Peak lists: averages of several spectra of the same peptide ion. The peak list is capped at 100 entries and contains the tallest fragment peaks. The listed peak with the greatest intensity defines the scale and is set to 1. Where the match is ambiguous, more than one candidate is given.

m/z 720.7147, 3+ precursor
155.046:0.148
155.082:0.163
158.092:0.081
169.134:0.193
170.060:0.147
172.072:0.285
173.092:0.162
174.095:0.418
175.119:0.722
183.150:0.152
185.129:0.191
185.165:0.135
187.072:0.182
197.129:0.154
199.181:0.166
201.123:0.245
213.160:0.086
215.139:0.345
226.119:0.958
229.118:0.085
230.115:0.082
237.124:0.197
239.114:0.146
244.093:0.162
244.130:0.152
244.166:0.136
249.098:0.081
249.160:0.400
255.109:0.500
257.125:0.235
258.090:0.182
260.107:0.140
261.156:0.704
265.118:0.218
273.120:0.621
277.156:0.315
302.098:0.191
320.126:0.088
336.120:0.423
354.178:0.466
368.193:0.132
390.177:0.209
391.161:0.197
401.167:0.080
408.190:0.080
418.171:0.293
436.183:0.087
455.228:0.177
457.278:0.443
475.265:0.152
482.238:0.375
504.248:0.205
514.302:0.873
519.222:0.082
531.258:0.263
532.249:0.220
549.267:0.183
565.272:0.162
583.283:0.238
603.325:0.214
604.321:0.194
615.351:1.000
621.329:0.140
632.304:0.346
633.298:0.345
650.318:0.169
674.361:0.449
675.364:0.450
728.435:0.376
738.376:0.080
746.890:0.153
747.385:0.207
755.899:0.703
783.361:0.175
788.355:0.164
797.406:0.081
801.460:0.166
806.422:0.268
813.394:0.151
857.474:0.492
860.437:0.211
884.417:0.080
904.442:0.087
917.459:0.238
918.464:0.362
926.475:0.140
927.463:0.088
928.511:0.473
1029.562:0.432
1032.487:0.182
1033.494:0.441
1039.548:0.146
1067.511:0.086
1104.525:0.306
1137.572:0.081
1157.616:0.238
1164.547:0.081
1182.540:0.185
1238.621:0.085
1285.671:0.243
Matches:
  GNTYLTPKQQTAELTGPVNK	99%
Mods: none | Formula: C94H154N26O32 | Monoisotopic mass: 2159.1222 Da | Backbone bonds with an ion: 15 of 19 | Stretches of unproven order: G1-N2, P7-K8, P17-V18, N19-K20
Identified fragments: [(261.156, "y2"), (457.278, "y4"), (514.302, "y5"), (615.351, "y6"), (728.435, "y7"), (857.474, "y8"), (928.511, "y9"), (1029.562, "y10"), (1157.616, "y11"), (1285.671, "y12"), (172.072, "b2"), (273.120, "b3"), (436.183, "b4"), (549.267, "b5"), (650.318, "b6"), (244.130, "y2-NH3"), (155.046, "b2-NH3"), (255.109, "b3-H2O"), (418.171, "b4-H2O"), (531.258, "b5-H2O"), (532.249, "b5-NH3"), (632.304, "b6-H2O"), (633.298, "b6-NH3"), (408.190, "a4"), (155.082, "int. GP"), (169.134, "int. PV-CO"), (173.092, "int. TA"), (197.129, "int. PV"), (215.139, "int. LT"), (230.115, "int. QT"), (237.124, "int. TY-CO"), (249.160, "int. YL-CO"), (257.125, "int. QQ"), (265.118, "int. TY"), (277.156, "int. YL"), (368.193, "int. GPVN")]

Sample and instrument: The specimen is from Escherichia coli. MS/MS fragmentation: HCD.